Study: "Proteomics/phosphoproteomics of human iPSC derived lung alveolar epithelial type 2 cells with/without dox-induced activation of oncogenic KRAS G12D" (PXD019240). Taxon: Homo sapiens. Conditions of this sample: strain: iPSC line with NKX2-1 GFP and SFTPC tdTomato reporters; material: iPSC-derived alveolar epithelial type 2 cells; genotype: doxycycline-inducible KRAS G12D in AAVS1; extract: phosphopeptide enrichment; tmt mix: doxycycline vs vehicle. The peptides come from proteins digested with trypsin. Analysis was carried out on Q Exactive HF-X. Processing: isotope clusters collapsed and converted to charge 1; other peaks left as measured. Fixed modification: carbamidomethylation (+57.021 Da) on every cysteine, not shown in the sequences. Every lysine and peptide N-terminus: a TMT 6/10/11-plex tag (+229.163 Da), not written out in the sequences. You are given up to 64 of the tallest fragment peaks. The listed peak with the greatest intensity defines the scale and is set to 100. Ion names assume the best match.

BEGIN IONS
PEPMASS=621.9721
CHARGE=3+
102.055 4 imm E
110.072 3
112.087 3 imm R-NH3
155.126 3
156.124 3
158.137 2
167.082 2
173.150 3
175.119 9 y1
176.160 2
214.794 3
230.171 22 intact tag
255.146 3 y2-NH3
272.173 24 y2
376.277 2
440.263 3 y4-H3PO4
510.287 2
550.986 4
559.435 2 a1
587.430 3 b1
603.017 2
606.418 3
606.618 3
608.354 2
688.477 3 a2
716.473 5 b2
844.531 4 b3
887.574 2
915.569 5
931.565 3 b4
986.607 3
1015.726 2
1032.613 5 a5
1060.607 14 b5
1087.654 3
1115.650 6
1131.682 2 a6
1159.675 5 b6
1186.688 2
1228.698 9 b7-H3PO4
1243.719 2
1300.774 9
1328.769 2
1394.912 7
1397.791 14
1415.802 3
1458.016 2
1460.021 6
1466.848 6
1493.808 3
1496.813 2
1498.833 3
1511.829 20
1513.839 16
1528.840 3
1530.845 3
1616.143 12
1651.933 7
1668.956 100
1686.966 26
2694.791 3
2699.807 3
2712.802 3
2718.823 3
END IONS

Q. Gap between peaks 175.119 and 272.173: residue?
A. Subtraction gives 97.054, which matches the residue mass of proline (P) (97.053).

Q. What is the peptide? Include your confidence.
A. KEQSEVS[Phospho]VS[Phospho]PR
Assignment confidence: 99%
Lower-ranked matches: none close

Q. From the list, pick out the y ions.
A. y1 and y2.